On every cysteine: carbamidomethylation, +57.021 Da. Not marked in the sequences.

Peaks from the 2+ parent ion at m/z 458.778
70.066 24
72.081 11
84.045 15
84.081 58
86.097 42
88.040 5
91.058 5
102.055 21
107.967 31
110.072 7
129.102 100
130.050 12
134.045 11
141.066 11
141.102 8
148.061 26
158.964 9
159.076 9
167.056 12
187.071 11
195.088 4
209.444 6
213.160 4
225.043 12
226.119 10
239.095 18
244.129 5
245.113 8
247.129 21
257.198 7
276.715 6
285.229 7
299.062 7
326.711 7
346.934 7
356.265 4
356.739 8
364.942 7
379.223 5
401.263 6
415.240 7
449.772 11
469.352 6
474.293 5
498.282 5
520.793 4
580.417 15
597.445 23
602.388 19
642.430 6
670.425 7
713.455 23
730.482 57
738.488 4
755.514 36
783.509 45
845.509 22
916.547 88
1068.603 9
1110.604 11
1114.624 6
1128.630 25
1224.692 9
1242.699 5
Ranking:
1. ADKKKVLD | 0.99
Elemental formula: C40H73N11O13
Calculated monoisotopic mass: 915.5389 Da
Bond coverage: 6 of 7
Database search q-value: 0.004
Protein's organism: Homo sapiens
Peptide ends: one end was not made by the enzyme
Residues the ladder does not order: K5-V6
Peak labels:
134.045,y1
247.129,y2
474.293,y4
602.388,y5
730.482,y6
845.509,y7
187.071,b2
670.425,b6
783.509,b7
713.455,y6-NH3
356.739,y6-H2O^2
326.711,b6-H2O^2
159.076,a2
642.430,a6
755.514,a7
449.772,p-H2O^2
916.547,p
356.265,int KKV
469.352,int KKVL
72.081,imm V
84.081,imm K-NH3
86.097,imm L/I
88.040,imm D

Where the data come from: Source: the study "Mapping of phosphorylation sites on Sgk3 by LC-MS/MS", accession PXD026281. This sample is of Homo sapiens origin. The study maps phosphorylation sites on recombinant human Sgk3 kinase purified from two expression hosts, insect Sf9 cells and human HEK 293T cells, to check stimulation loop, turn motif and hydrophobic motif phosphorylation. Each purified protein was digested with GluC and analysed by LC-MS/MS. Conditions of this sample: strain: HEK 293T cells (expression host); material: purified recombinant Sgk3 protein; extract: GluC digest. Peptides were produced with Glu-C as the protease. Instrument used: Q Exactive. Note that fragments of known charge are reported as if singly charged.